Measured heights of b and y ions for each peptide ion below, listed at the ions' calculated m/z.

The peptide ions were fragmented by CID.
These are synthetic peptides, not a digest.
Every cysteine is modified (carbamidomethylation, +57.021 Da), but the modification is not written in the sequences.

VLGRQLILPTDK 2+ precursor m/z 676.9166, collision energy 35
1253.758 / 0.11 y11
1206.720 / 13.21 b11
1140.674 / 1.85 y10
1091.693 / 5.34 b10
1083.652 / 0.12 y9
990.646 / 0.92 b9
927.551 / 1.64 y8
893.593 / 100.00 b8
799.492 / 1.32 y7
780.509 / 36.21 b7
686.408 / 1.75 y6
667.425 / 21.77 b6
627.382 / 3.77 y11++
603.864 / 0.96 b11++
573.324 / 21.74 y5
570.840 / 4.57 y10++
554.341 / 1.34 b5
546.350 / 0.39 b10++
542.330 / 0.64 y9++
495.827 / 0.60 b9++
464.279 / 0.08 y8++
460.240 / 51.61 y4
447.300 / 0.35 b8++
426.282 / 2.48 b4
400.250 / 0.21 y7++
390.758 / 0.62 b7++
363.187 / 3.46 y3
343.708 / 0.14 y6++
334.216 / 0.11 b6++
270.181 / 0.57 b3
262.140 / 6.05 y2
213.160 / 0.27 b2

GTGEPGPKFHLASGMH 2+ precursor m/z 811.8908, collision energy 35
1467.705 / 17.25 b15
1464.705 / 0.13 y14
1407.684 / 0.14 y13
1336.664 / 3.43 b14
1279.643 / 10.35 b13
1278.641 / 12.16 y12
1192.611 / 8.70 b12
1181.588 / 2.75 y11
1124.567 / 9.83 y10
1121.574 / 6.93 b11
1027.514 / 0.76 y9
1008.490 / 5.72 b10
899.419 / 5.98 y8
871.431 / 2.26 b9
783.380 / 7.07 y15++
752.351 / 9.47 y7
734.356 / 19.89 b15++
732.856 / 10.97 y14++
724.362 / 2.98 b8
704.346 / 3.30 y13++
668.836 / 10.45 b14++
640.325 / 100.00 b13++
639.824 / 100.00 y12++
615.292 / 8.04 y6
596.267 / 6.60 b7
591.298 / 1.59 y11++
562.787 / 6.88 y10++
561.291 / 1.01 b11++
514.261 / 0.83 y9++
502.208 / 6.81 y5
499.215 / 1.95 b6
450.213 / 0.20 y8++
442.193 / 1.03 b5
436.219 / 1.19 b9++
431.171 / 6.37 y4
345.140 / 1.71 b4
344.139 / 2.56 y3
287.117 / 1.23 y2

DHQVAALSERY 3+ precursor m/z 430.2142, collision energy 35
822.410 / 0.19 b8
809.415 / 0.10 y7
738.378 / 6.35 y6
735.378 / 7.75 b7
667.341 / 10.11 y5
622.294 / 42.72 b6
587.304 / 0.36 y10++
554.281 / 100.00 b10++
554.257 / 100.00 y4
551.257 / 18.37 b5
518.775 / 1.55 y9++
480.220 / 14.84 b4
476.230 / 1.93 b9++
467.225 / 23.89 y3
454.745 / 0.32 y8++
411.709 / 22.96 b8++
405.211 / 1.60 y7++
381.152 / 1.95 b3
369.693 / 11.17 y6++
368.193 / 64.55 b7++
338.182 / 4.27 y2
334.174 / 27.81 y5++
311.651 / 13.01 b6++
277.632 / 18.10 y4++
276.132 / 9.99 b5++
253.093 / 3.32 b2
240.614 / 1.16 b4++
234.116 / 0.15 y3++
191.079 / 0.19 b3++
182.081 / 3.46 y1
127.050 / 0.04 b2++